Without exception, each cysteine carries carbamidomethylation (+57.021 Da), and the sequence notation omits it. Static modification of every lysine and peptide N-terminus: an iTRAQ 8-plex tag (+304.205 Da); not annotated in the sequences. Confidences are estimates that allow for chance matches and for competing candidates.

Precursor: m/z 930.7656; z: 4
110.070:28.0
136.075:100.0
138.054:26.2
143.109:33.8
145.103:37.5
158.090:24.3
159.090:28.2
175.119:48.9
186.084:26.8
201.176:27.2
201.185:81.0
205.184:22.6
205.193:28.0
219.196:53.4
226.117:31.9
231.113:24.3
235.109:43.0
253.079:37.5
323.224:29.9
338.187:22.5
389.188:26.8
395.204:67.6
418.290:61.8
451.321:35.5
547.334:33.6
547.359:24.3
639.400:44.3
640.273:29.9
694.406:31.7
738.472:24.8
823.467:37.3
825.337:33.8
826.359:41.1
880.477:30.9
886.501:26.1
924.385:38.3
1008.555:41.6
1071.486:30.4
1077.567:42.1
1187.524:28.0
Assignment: IEFEGQSVDFVDPNKQNLIAEVSTK
Certainty: probable
Modified residues: only the fixed ones; Molecular formula: C145[13C]21H267N40[15N]3O52; Monoisotopic mass: 3719.0186 Da; Explained intensity: 21%; Bonds covered: 7 of 24; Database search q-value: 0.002; Taxon: Felis catus; Measured neutral mass: 3719.033 Da
Annotated peaks: 451.32 -> y1 +K; 639.40 -> y3 +ST; 738.47 -> y4 +V; 418.29 -> b1 +I; 547.33 -> b2 +E; 694.41 -> b3 +F; 880.48 -> b5 +EG; 1077.57 -> b7-H2O

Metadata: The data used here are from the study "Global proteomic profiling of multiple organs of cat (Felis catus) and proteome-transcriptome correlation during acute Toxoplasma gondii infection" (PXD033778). Biological source: Felis catus. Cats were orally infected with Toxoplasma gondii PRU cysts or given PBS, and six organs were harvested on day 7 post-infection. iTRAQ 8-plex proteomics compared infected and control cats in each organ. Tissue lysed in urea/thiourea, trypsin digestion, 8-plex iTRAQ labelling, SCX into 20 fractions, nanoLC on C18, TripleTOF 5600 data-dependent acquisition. Conditions of this sample: time: 7 days post-infection. Digestion protease: trypsin. Run on TripleTOF 5600.